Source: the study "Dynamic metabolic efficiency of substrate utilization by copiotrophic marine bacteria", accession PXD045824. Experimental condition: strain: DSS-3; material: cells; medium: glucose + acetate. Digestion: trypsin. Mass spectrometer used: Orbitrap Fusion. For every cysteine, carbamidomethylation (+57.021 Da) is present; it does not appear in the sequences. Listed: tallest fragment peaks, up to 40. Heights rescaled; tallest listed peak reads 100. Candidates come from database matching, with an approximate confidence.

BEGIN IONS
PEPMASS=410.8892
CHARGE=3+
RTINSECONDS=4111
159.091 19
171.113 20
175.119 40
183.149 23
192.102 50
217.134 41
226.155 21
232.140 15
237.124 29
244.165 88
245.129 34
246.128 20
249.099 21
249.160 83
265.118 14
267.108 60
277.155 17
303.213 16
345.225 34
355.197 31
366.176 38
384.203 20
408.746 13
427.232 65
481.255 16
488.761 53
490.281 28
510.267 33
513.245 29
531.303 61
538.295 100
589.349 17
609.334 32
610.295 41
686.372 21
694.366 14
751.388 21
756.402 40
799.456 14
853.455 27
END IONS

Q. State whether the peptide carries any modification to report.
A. No modification to report.

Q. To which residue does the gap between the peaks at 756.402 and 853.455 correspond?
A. The separation is 97.053, consistent with proline (P) at residue mass 97.053.

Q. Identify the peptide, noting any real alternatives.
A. LYTPFVHEPK
Confidence: confident, 99%
Alternative assignments: n/a

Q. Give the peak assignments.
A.
| m/z | ion |
|---|---|
| 226.155 | y2-H2O+ |
| 244.165 | y2+ |
| 249.160 | a2+ |
| 277.155 | b2+ |
| 355.197 | y3-H2O+ |
| 366.176 | VHE internal |
| 384.203 | FVH internal |
| 427.232 | y7++ |
| 481.255 | PFVH internal |
| 510.267 | y4+ |
| 513.245 | FVHE internal |
| 609.334 | y5+ |
| 610.295 | PFVHE internal |
| 756.402 | y6+ |
| 853.455 | y7+ |
Apparently also in the isolation window: AGYWLGR, charge 2, m/z 411.72; its peaks: y1+ 175.119, y2+ 232.140, y3+ 345.225, y4+ 531.303, y5+ 694.366, y6+ 751.388